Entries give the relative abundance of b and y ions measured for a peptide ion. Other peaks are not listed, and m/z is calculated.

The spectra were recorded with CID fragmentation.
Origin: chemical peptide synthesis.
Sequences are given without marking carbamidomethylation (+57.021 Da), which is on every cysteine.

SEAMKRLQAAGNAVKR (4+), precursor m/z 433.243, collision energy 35
175.119	3	y1
217.082	6	b2
288.119	2	b3
303.214	6	y2
358.214	2	y7++
393.733	2	y8++
395.239	6	y11+++
402.282	5	y3
419.884	3	b12+++
437.937	12	y12+++
473.319	2	y4
476.586	3	b14+++
481.617	21	y13+++
505.296	100	y14+++
514.304	2	y10++
548.310	1	y15+++
572.301	2	b11++
592.355	1	y11++
629.322	6	b12++
644.384	3	y6
656.402	5	y12++
664.841	4	b13++
715.421	1	y7

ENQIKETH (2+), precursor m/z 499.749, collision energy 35
156.077	54	y1
244.093	9	b2
257.124	75	y2
257.635	9	y4++
372.151	19	b3
378.206	12	y6++
386.167	40	y3
422.214	18	b7++
435.227	100	y7++
485.235	39	b4
514.262	74	y4
613.330	18	b5
627.346	46	y5
742.373	46	b6
755.405	14	y6
843.421	42	b7

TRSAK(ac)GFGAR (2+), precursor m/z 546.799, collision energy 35
175.119	15	y1
246.156	5	y2
258.156	13	b2
293.669	1	b5++
303.178	11	y3
339.190	3	y6++
345.188	5	b3
374.709	4	y7++
395.714	3	b7++
416.225	8	b4
418.225	3	y8++
424.225	26	b8++
450.246	9	y4
459.743	5	b9++
496.275	16	y9++
507.267	62	y5
586.331	19	b5
643.352	13	b6
677.373	25	y6
748.410	25	y7
790.421	29	b7
835.442	100	y8
847.442	37	b8
918.479	47	b9

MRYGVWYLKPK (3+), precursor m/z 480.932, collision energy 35
147.113	2	y1
226.110	13	b3++
243.176	5	y4++
244.166	30	y2
254.620	1	b4++
288.149	4	b2
304.155	3	b5++
324.708	32	y5++
372.261	23	y3
397.194	42	b6++
417.747	60	y6++
451.212	3	b3
467.281	11	y7++
485.345	36	y4
508.234	9	b4
535.268	5	b8++
577.324	6	y9++
599.315	3	b9++
607.302	100	b5
647.842	10	b10++
648.408	98	y5
655.374	8	y10++
793.381	42	b6
834.487	13	y6
956.445	8	b7
1069.529	4	b8

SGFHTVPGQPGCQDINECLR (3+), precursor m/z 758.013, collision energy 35
448.234	3	y3
456.222	5	b9++
524.248	3	y8++
577.276	3	y4
604.263	4	y9++
613.275	4	b12++
629.304	20	b6
677.304	6	b13++
681.300	100	y11++
691.319	9	y5
726.357	2	b7
734.817	1	b14++
783.378	2	b8
791.359	11	b15++
804.403	4	y6
822.367	38	y14++
848.381	4	b16++
911.437	46	b9
912.902	24	b17++
919.430	7	y7
1047.489	5	y8
1049.459	7	b19++
1065.511	1	b11
1207.519	2	y9
1361.594	4	y11

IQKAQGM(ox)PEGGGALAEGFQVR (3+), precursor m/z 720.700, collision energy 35
242.150	4	b2
274.187	4	y2
370.245	2	b3
402.246	9	y3
403.711	4	y7++
441.282	3	b4
460.253	5	y8++
500.250	6	b9++
528.761	2	b10++
549.314	16	y4
552.793	2	y11++
557.271	5	b11++
569.341	10	b5
581.304	3	y12++
585.782	3	b12++
606.336	59	y5
621.301	24	b13++
626.362	3	b6
645.826	18	y13++
677.843	42	b14++
694.352	68	y14++
713.361	6	b15++
735.378	59	y6
767.870	4	y15++
773.397	33	b7
777.883	28	b16++
796.380	16	y16++
806.416	100	y7
860.410	5	y17++
879.928	4	b18++
895.928	10	y18++
919.500	34	y8
943.957	8	b19++
959.976	34	y19++
990.537	5	y9
993.491	12	b20++
999.493	5	b9
1024.005	3	y20++
1047.558	5	y10
1056.514	1	b10
1104.580	3	y11
1113.536	4	b11
1161.601	8	y12
1170.557	2	b12
1241.594	4	b13
1387.696	2	y14

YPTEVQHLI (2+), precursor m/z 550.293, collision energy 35
245.186	12	y2
261.123	12	b2
362.171	6	b3
369.711	12	y6++
382.245	12	y3
420.235	12	y7++
428.203	53	b7++
468.761	53	y8++
484.745	100	b8++
491.214	6	b4
510.303	18	y4
609.372	12	y5
718.341	12	b6
738.414	6	y6
839.462	35	y7
855.400	29	b7
968.484	6	b8

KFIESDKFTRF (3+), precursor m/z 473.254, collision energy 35
259.652	3	b4++
276.171	2	b2
285.655	4	y4++
349.703	9	y5++
389.255	1	b3
407.216	2	y6++
423.235	8	y3
424.729	8	b7++
450.732	11	y7++
515.254	5	y8++
518.297	2	b4
570.303	16	y4
571.796	22	y9++
626.838	1	b10++
645.330	100	y10++
698.398	2	y5
720.356	4	b6
848.451	1	b7

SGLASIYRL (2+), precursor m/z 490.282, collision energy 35
258.145	31	b3
288.203	13	y2
329.182	39	b4
361.713	3	y6++
416.214	45	b5
418.255	15	y7++
424.735	80	b8++
446.766	4	y8++
451.266	75	y3
529.298	20	b6
564.350	35	y4
651.382	100	y5
692.361	5	b7
722.420	64	y6
835.504	3	y7
848.462	16	b8

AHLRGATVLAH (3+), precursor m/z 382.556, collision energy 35
156.077	23	y1
209.103	21	b2
227.114	4	y2
239.648	1	b4++
303.677	5	b6++
322.187	2	b3
340.198	6	y3
354.201	7	b7++
403.735	16	b8++
412.741	7	y8++
439.266	5	y4
460.277	39	b9++
469.283	100	y9++
478.288	1	b4
495.796	27	b10++
537.812	6	y10++
540.314	3	y5
606.347	1	b6
707.395	1	b7
806.463	4	b8
919.547	1	b9

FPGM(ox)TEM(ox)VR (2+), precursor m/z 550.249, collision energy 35
175.119	3	y1
245.128	8	b2
274.187	2	y2
302.150	4	b3
399.678	1	y6++
421.223	6	y3
449.185	7	b4
476.715	100	y8++
651.313	19	y5
679.276	2	b6
798.348	5	y6
826.311	1	b7
855.370	32	y7
925.379	3	b8
952.423	4	y8

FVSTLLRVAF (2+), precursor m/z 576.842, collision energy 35
166.086	2	y1
237.123	6	y2
247.144	8	b2
334.176	4	b3
336.192	2	y3
409.250	4	b7++
410.258	2	y7++
435.224	4	b4
453.774	10	y8++
458.784	15	b8++
492.293	12	y4
494.303	35	b9++
503.308	4	y9++
548.308	100	b5
605.377	23	y5
661.392	4	b6
718.461	4	y6
817.493	12	b7
819.509	6	y7
906.541	29	y8
916.561	17	b8
987.599	21	b9
1005.609	2	y9

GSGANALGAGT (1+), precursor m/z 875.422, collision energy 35
387.162	1	b5
418.230	6	y5
458.199	4	b6
489.267	5	y6
571.283	35	b7
603.310	6	y7
628.305	12	b8
674.347	2	y8
699.342	82	b9
731.368	8	y9
756.363	100	b10
818.400	4	y10